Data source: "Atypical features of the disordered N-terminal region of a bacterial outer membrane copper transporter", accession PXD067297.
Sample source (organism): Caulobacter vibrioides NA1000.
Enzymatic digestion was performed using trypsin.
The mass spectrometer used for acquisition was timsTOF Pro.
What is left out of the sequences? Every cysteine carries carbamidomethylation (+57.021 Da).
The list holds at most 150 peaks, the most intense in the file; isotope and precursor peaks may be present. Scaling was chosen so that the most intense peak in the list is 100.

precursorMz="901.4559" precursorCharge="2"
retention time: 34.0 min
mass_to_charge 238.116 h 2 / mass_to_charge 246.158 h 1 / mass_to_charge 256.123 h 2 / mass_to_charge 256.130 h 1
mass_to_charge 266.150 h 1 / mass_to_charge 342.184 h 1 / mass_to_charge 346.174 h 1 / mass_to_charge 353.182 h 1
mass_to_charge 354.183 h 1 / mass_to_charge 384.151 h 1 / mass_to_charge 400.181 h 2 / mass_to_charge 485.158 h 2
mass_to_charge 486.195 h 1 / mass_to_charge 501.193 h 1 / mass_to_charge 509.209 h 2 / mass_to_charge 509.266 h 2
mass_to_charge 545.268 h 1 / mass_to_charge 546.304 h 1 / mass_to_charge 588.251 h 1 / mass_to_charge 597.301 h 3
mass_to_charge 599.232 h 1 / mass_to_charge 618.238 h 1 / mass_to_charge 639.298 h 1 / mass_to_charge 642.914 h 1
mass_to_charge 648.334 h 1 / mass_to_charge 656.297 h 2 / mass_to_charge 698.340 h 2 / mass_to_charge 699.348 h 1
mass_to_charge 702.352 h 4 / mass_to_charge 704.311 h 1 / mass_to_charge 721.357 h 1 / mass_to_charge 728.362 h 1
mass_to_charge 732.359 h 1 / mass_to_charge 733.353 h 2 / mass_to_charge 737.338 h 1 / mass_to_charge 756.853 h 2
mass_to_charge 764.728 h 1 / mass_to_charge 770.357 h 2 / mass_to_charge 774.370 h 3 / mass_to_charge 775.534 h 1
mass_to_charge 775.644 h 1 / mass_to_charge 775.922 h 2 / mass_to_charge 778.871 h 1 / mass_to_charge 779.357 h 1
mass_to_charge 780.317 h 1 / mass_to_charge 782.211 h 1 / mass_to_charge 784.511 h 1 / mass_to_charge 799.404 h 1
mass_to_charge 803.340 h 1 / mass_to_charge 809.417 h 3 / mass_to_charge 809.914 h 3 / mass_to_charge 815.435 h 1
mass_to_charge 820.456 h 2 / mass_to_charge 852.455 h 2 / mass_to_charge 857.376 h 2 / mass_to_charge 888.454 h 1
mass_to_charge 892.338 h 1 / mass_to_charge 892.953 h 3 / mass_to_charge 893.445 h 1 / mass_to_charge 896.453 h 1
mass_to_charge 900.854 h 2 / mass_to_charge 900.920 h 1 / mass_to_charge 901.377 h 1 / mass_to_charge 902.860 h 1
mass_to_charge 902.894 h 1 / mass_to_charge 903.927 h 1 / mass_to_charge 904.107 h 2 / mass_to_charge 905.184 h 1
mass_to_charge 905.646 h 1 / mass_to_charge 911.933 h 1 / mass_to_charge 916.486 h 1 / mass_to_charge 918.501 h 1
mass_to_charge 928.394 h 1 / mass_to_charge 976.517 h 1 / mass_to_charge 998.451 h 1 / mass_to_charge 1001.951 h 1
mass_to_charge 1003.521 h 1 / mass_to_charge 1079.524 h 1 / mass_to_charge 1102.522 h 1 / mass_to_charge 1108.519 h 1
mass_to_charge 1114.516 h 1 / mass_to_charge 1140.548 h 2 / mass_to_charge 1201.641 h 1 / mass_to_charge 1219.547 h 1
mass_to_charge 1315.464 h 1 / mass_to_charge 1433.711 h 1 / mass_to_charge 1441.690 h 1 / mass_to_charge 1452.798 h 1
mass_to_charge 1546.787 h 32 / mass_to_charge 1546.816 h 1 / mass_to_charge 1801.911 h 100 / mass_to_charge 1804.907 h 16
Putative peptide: SPAPPFTTSTLQQEAAR (confidence 99%)
Chemical formula: C78H124N22O27
Precursor mass error: -1.9 ppm
Intensity explained: 61%
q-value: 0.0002
Taxon: Caulobacter vibrioides
Neutral mass: 1800.897 Da
Annotation: {"1801.911": "precursor", "1546.787": "y14", "702.352": "y6", "892.953": "precursor-NH3^2", "809.914": "y15^2+i", "809.417": "y15^2", "597.301": "b6", "238.116": "b3-H2O", "400.181": "QEAA internal", "256.130": "b3", "916.486": "y8", "353.182": "b4", "342.184": "PPF internal", "266.150": "PAP internal", "246.158": "y2", "815.435": "y7", "346.174": "PFT internal", "1003.521": "y9", "799.404": "b8"}